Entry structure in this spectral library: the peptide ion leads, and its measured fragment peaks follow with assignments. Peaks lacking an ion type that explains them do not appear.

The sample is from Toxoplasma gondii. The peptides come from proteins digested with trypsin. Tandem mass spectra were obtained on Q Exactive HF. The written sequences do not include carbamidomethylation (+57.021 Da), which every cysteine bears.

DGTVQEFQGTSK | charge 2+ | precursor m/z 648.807
<pre>
234.144	26 = y(2)
246.110	23 = a(3)
256.093	100 = b(3)-H2O
274.103	68 = b(3)
374.201	24 = y(4)-H2O
392.215	35 = y(4)
520.266	29 = y(5)
667.337	43 = y(6)
796.385	92 = y(7)
907.413	57 = y(8)-NH3
924.437	80 = y(8)
</pre>
Certainty: 0.99